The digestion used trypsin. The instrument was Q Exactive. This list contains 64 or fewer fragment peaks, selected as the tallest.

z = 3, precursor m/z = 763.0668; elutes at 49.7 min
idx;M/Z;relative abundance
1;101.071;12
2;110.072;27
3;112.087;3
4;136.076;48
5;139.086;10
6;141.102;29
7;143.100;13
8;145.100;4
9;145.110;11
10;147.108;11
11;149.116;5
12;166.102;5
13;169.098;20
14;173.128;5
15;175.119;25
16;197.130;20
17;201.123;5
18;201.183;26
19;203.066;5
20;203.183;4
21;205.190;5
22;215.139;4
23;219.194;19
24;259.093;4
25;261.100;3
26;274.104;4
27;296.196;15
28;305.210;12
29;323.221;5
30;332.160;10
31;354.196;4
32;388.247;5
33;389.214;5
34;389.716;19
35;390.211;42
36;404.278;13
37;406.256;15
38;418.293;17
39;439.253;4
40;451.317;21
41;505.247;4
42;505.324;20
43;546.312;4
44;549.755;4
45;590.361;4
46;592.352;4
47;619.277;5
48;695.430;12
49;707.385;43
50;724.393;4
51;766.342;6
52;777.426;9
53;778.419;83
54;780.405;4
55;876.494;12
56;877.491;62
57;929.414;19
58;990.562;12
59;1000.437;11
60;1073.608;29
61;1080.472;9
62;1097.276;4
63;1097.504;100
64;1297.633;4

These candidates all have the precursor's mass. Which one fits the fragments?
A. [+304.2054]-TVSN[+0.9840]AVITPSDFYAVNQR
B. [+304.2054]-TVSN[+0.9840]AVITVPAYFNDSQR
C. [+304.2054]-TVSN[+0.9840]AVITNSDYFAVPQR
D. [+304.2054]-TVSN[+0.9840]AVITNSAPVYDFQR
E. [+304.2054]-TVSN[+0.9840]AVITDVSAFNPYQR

Candidate B.

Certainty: confident
Peak labels:
mz,ion
101.07,imm Q
112.09,imm R-NH3
136.08,imm Y
141.10,internal PA-CO
169.10,internal PA
173.13,internal TV-CO
175.12,y1
197.13,internal VP
201.12,internal TV
203.07,internal SN[+0.9840]
215.14,internal IT
274.10,internal SN[+0.9840]A
305.21,tag ion
332.16,internal PAY
390.21,y3
406.26,b1
505.32,b2
592.35,b3
619.28,y5
707.39,b4
766.34,y6
778.42,b5
877.49,b6
929.41,y7
990.56,b7
1000.44,y8
1073.61,b8-H2O
1080.47,y9-NH3
1097.50,y9
1297.63,y11